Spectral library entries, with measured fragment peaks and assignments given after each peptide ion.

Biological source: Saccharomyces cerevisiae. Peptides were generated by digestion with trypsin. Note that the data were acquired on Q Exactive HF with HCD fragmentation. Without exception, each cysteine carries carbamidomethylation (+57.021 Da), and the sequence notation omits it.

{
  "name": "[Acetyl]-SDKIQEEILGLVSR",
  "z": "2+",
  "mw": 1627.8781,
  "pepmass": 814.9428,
  "mz": [112.0698, 119.0848, 120.0800, 121.0275, 129.0921, 129.1019, 136.0747, 137.0592, 147.1124, 149.0589, 151.0384, 153.0533, 161.0577, 165.0533, 167.0689, 169.1327, 173.0924, 175.0358, 175.0730, 175.1180, 177.0546, 181.0482, 183.0643, 191.0685, 193.0842, 199.0719, 199.1791, 201.9284, 203.1781, 205.0461, 211.0744, 213.0902, 217.0834, 217.1363, 220.0959, 220.1110, 220.1375, 226.0958, 226.1176, 227.0667, 227.1742, 228.1014, 230.1161, 239.0707, 241.0821, 244.1287, 245.1249, 246.1532, 249.0751, 253.0848, 261.0627, 301.1005, 317.1070, 319.1309, 327.1190, 331.1276, 331.1948, 337.1469, 341.0993, 343.1149, 347.1280, 355.1589, 365.1403, 373.1258, 374.1245, 399.1011, 421.1347, 425.1737, 429.1117, 442.1976, 453.1626, 455.1293, 468.2469, 469.1449, 471.2172, 472.2315, 486.2500, 487.1785, 505.1946, 531.3220, 555.2557, 571.2443, 576.1801, 577.2023, 596.2897, 644.4022, 723.2509, 757.4895, 797.2692, 886.5229, 1015.5733, 1125.6016, 1126.6024, 1143.6414, 1256.7111, 1257.6964],
  "I": [3, 4, 9, 3, 4, 45, 7, 14, 5, 4, 5, 4, 4, 3, 11, 8, 3, 3, 3, 10, 3, 3, 5, 3, 3, 4, 7, 3, 5, 11, 4, 53, 4, 5, 5, 14, 25, 3, 18, 4, 4, 3, 5, 4, 3, 14, 5, 8, 5, 5, 48, 3, 3, 3, 5, 6, 3, 4, 10, 5, 3, 9, 13, 13, 5, 4, 3, 16, 14, 8, 3, 15, 13, 8, 4, 3, 11, 8, 3, 6, 3, 3, 4, 100, 3, 11, 4, 8, 4, 12, 13, 10, 12, 29, 11, 8],
  "ion": ["", "", "", "", "", "", "", "", "", "", "", "", "", "", "", "", "", "", "", "y1", "", "", "", "", "", "", "", "", "", "", "", "", "a2", "", "", "", "", "", "", "b2-H2O", "", "", "", "", "", "", "y2-NH3", "", "", "", "", "", "", "", "", "", "", "", "", "", "", "b3-H2O", "", "", "", "", "", "", "", "", "", "", "b4-H2O", "", "", "", "b4", "", "", "y5", "", "", "", "", "", "y6", "", "y7", "", "y8", "y9", "", "y10-NH3", "y10", "y11", ""]
}
Conf.: very high

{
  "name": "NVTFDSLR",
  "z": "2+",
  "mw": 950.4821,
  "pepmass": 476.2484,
  "mz": [70.0659, 72.0815, 73.0292, 74.0607, 84.0452, 84.0815, 86.0971, 87.0445, 87.0561, 88.0400, 89.0603, 98.0244, 101.0716, 102.0554, 110.0716, 112.0873, 115.0505, 115.0871, 116.0710, 120.0813, 127.0518, 127.0869, 129.0664, 129.1026, 130.0501, 130.0865, 133.0863, 133.0966, 136.0760, 141.1024, 143.0817, 143.1184, 147.1131, 158.0923, 159.0768, 166.0869, 167.0558, 169.0975, 173.1288, 175.1196, 177.1137, 183.1128, 185.1647, 186.1239, 187.1086, 187.1444, 193.0650, 197.0917, 199.1819, 201.1235, 203.0667, 214.1192, 220.7369, 220.7644, 221.1286, 225.0428, 235.1073, 239.0941, 249.1241, 256.1306, 263.1033, 271.1760, 281.1130, 288.2034, 295.1026, 297.1550, 298.1404, 299.0606, 301.6480, 302.6126, 315.1667, 340.1626, 350.1344, 355.6350, 357.2226, 358.2129, 361.1974, 364.1498, 369.1248, 375.2354, 433.1730, 451.1818, 453.2285, 458.2576, 459.2227, 463.2249, 464.2266, 473.2334, 490.2605, 601.2836, 637.3324, 694.3502, 720.3732, 721.3505, 738.3793, 749.3368, 828.9976, 829.1652, 829.4083, 847.4313],
  "I": [12, 46, 1, 14, 7, 14, 27, 1, 7, 17, 16, 1, 4, 4, 6, 4, 2, 4, 2, 16, 2, 14, 1, 11, 1, 5, 8, 2, 9, 21, 4, 2, 4, 7, 2, 1, 5, 25, 8, 28, 2, 1, 2, 100, 2, 2, 1, 2, 2, 7, 1, 13, 8, 4, 8, 5, 2, 7, 4, 2, 2, 5, 2, 3, 3, 3, 3, 5, 2, 1, 2, 2, 2, 2, 2, 2, 1, 3, 2, 35, 3, 2, 2, 5, 1, 2, 3, 3, 16, 2, 17, 4, 2, 3, 56, 1, 1, 1, 1, 9],
  "ion": ["", "imm V", "", "imm T", "", "", "imm L/I", "", "a1", "imm D", "", "", "", "", "", "imm R-NH3", "", "", "", "imm F", "", "", "", "", "", "", "", "", "", "", "", "", "", "y1-NH3", "", "", "", "", "int(VT-CO)", "y1", "", "int(VT-H2O)", "", "a2", "", "", "", "b2-NH3", "", "int(VT)", "int(DS)", "b2", "", "", "int(TF-CO)", "", "int(FD-CO)", "", "int(TF)", "", "int(FD)", "y2-NH3", "", "y2", "", "b3-H2O", "b3-NH3", "", "", "", "b3", "", "int(FDS)", "", "y3-H2O", "y3-NH3", "", "int(TFD)", "", "y3", "", "int(TFDS)", "", "", "", "", "", "y4-NH3", "y4", "", "y5", "", "y6-H2O", "y6-NH3", "y6", "", "", "", "", ""]
}
Conf.: very high

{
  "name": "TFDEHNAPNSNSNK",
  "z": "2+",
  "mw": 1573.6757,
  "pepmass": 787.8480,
  "mz": [110.0720, 129.1026, 132.7407, 147.1133, 202.0820, 202.4348, 212.1025, 220.1834, 220.2056, 221.1288, 226.1195, 244.1645, 252.1081, 261.1541, 267.1092, 364.1519, 394.1408, 504.6849, 531.5649, 587.2205, 614.2454, 617.5289, 629.2671, 641.6487, 663.2966, 682.4102, 695.9158, 700.5460, 703.1262, 703.6100, 710.2072, 713.5945, 744.2985, 759.4271, 760.3582, 764.9550, 815.3371, 858.9006, 945.4290],
  "I": [35, 34, 6, 14, 7, 6, 8, 100, 9, 20, 9, 8, 13, 9, 10, 9, 7, 6, 6, 9, 8, 11, 7, 6, 8, 9, 19, 11, 18, 7, 9, 10, 11, 15, 15, 8, 10, 10, 9],
  "ion": ["imm H", "y1-H2O", "", "y1", "", "", "", "", "", "a2", "", "", "", "y2", "", "b3", "", "", "", "", "b11²⁺", "", "", "", "y6", "", "", "", "", "", "", "", "b6", "", "y7", "", "b7", "", "y9"]
}
Conf.: very high

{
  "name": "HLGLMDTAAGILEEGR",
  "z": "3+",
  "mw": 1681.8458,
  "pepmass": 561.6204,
  "mz": [116.0704, 119.0490, 120.0804, 121.0645, 122.0596, 123.0438, 129.1016, 133.0858, 136.0749, 137.0591, 143.1171, 147.0435, 147.1124, 151.0386, 155.0807, 158.0916, 159.0916, 167.0694, 171.0767, 171.1129, 172.1078, 173.0913, 175.1180, 185.0915, 199.0713, 199.1071, 199.1799, 205.0462, 209.0808, 211.0747, 213.0898, 215.1133, 215.1386, 223.1545, 225.0897, 227.0676, 227.0887, 227.1748, 228.1007, 232.1391, 240.1014, 241.0829, 242.1491, 243.1334, 244.0929, 244.1284, 251.1486, 253.0853, 271.0942, 284.1957, 285.1198, 290.1586, 293.1125, 308.1693, 319.1313, 326.1443, 330.1121, 331.1314, 332.1290, 347.1284, 349.1442, 350.1613, 361.1817, 375.6818, 393.2586, 397.2025, 414.1696, 421.1472, 421.2530, 423.1560, 424.1330, 437.1757, 438.1770, 439.1504, 453.1717, 455.1840, 456.1744, 470.1923, 472.2143, 473.1989, 490.2232, 543.2013, 544.2105, 545.1958, 552.2941, 586.2816, 603.3063, 667.3200, 716.3951, 740.3696, 749.7226, 750.3590, 768.3665, 773.4122, 811.4039, 821.3898, 839.4061, 844.4503, 915.4801, 967.4641],
  "I": [9, 9, 29, 8, 31, 8, 13, 7, 25, 54, 26, 9, 8, 8, 15, 25, 8, 29, 6, 11, 6, 28, 34, 7, 21, 7, 10, 7, 8, 11, 74, 14, 17, 30, 30, 6, 46, 6, 51, 55, 7, 18, 12, 17, 10, 31, 52, 8, 6, 8, 7, 10, 6, 16, 23, 10, 7, 49, 29, 11, 9, 27, 42, 9, 9, 8, 11, 14, 41, 8, 8, 6, 18, 22, 18, 9, 12, 9, 12, 7, 62, 11, 39, 12, 30, 8, 100, 37, 16, 6, 6, 40, 21, 69, 6, 8, 23, 39, 7, 20],
  "ion": ["", "", "", "", "", "", "", "", "", "", "int(LG-CO)", "", "", "", "int(TA-H2O)", "y1-NH3", "", "", "", "int(LG)", "", "int(TA)", "y1", "", "", "", "int(IL-CO)", "", "", "", "", "y2-NH3", "int(LE-CO)", "a2", "", "", "", "int(IL)", "", "y2", "", "", "int(AGI)", "int(LE)", "", "int(TAA)", "b2", "", "", "int(LGL)", "", "b3-H2O", "", "b3", "", "", "", "", "", "", "", "", "y3", "b7-H2O²⁺", "a4", "", "", "", "b4", "", "", "", "", "", "", "", "", "", "y4-H2O", "y4-NH3", "y4", "", "", "", "b5", "y5-NH3", "y5", "b6", "y6", "a7", "", "b7-H2O", "b7", "y7", "a8", "b8-H2O", "b8", "y8", "y9", "b10"]
}
Conf.: very high